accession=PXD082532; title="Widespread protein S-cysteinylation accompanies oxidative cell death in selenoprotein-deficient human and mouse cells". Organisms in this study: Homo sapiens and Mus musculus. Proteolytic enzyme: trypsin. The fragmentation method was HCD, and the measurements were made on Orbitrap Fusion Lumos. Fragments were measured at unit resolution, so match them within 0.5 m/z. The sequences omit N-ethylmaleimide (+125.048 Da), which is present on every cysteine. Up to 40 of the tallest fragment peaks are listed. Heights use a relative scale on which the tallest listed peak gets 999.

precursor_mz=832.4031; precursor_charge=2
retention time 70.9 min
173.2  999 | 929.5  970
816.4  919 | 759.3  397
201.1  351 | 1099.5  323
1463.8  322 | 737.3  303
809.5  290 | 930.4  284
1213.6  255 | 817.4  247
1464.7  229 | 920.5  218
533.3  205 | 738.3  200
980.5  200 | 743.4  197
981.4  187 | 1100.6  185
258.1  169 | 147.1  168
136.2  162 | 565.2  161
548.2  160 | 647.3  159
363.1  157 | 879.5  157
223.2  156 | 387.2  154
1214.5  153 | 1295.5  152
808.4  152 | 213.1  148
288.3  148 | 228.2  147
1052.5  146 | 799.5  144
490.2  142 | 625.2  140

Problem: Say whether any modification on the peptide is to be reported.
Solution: No, there is none to report.

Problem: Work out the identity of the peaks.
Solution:
mz,ion
136.2,Y immonium
147.1,y1
173.2,a2
201.1,b2
288.3,b3
533.3,y4
548.2,b5-NH3
565.2,b5
759.3,y6
816.4,y7
817.4,y7 iso1
929.5,y8
930.4,y8 iso1
1099.5,y10
1100.6,y10 iso1
1213.6,y11
1214.5,y11 iso1
1463.8,y13
1464.7,y13 iso1

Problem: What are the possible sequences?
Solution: {"TVSYNGILGPECGTK": "firm"}

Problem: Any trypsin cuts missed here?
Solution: Count: 0.

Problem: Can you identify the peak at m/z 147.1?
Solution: You are looking at y1 at m/z 147.1, which corresponds to the last residue (K), charge 1+.

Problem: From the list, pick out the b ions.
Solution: b2, b3 and b5.